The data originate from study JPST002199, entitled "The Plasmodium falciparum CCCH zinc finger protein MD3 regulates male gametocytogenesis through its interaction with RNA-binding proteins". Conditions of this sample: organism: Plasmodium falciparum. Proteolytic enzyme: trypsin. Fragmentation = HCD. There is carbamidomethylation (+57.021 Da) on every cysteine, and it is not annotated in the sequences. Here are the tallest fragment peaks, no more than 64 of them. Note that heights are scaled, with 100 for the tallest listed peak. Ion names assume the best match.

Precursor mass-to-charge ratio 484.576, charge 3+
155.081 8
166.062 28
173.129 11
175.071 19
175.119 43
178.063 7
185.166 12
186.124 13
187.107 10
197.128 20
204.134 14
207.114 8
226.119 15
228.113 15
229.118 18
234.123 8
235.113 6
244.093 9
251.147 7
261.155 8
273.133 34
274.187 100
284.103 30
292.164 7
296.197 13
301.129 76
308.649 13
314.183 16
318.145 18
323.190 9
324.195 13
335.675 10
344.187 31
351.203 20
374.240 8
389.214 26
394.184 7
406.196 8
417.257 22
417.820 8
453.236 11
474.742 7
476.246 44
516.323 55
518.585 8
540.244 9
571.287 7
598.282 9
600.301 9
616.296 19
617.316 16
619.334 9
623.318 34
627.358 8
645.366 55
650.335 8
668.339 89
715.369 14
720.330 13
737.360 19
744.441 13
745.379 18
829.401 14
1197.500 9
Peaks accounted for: 175.119 [y1] | 274.187 [y2] | 308.649 [b5²⁺] | 389.214 [y3] | 406.196 [b7-H2O²⁺] | 476.246 [y4] | 598.282 [b5-H2O] | 616.296 [b5] | 623.318 [y5] | 715.369 [b6] | 720.330 [y6-NH3] | 737.360 [y6] | 829.401 [b7]
Proposed peptide: KKEDDVNFSDVR
Probability: 0.99
Explained intensity: 29%; Bonds covered: 7 of 11; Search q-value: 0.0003; Residues whose order the peaks leave open: K1-D5